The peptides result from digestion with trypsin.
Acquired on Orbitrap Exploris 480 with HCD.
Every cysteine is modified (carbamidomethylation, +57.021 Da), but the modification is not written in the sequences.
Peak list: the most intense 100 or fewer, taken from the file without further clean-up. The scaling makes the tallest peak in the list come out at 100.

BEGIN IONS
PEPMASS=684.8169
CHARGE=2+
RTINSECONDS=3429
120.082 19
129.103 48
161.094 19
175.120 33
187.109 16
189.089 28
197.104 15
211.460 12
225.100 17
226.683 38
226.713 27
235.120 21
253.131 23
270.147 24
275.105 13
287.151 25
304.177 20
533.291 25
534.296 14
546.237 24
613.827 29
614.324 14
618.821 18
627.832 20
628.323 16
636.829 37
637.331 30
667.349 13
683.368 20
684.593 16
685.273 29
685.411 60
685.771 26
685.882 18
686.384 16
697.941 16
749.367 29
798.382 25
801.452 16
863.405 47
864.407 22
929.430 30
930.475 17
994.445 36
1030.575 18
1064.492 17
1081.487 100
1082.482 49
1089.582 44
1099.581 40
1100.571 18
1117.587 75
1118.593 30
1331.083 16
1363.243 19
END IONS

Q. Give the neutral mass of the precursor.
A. 1367.619 Da, found by subtracting 1.00728 from the m/z and multiplying the difference by 2.

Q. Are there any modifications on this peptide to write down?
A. None to report.

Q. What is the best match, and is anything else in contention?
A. TSVSMNTDNLMR (99%)

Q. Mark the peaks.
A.
y9 1081.49
y9 isotope 1082.48
y7 863.41
y8 994.45
y1 175.12
y6 749.37
b2 189.09
y4 533.29
b3-H2O 270.15
y7 isotope 864.41
a2 161.09
y4 isotope 534.30

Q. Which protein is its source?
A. DNA-directed RNA polymerase I subunit RPA2 (POLR1B, Q9H9Y6), residues 407 to 418.

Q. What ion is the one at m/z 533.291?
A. Assignment for m/z 533.291: y4, i.e. the last 4 residues (NLMR), charge 1+.

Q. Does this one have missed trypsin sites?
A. Missed sites: 0.